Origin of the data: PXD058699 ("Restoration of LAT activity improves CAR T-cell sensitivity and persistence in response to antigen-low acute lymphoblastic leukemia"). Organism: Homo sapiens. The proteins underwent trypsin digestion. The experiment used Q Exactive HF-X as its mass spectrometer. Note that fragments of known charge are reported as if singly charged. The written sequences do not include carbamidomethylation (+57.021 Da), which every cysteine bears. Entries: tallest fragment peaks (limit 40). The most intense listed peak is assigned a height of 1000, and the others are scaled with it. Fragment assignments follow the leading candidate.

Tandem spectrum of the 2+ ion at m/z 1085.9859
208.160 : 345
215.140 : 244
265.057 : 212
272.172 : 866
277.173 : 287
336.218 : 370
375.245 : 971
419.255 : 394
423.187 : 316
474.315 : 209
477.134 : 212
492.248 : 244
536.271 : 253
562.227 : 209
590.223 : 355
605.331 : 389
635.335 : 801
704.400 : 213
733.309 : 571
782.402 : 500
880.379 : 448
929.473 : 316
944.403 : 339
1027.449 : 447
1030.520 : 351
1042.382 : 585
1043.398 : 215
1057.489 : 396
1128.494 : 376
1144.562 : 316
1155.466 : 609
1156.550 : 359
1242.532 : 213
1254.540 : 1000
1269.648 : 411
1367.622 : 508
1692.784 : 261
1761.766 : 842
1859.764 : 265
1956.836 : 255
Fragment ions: y2 = 272.172, y9 = 1042.382, y10 = 1155.466, y11 = 1254.540, y12 = 1367.622, y15 = 1692.784, y16 = 1859.764, y17 = 1956.836, b2 = 215.140, y9-H3PO4 = 944.403, y10-H3PO4 = 1057.489, y11-H3PO4 = 1156.550, y12-H3PO4 = 1269.648, int PS[Phospho] = 265.057, int PS[Phospho]PDI = 590.223
Rank 1: LTPS[Phospho]PDIIVLSDNEASS[Phospho]PR (confidence 80%) or LTPS[Phospho]PDIIVLSDNEAS[Phospho]SPR (confidence 5%) or other (confidence 15%)
Source protein: Transcriptional repressor p66-beta (GATAD2B, Q8WXI9)
Residues: 119-137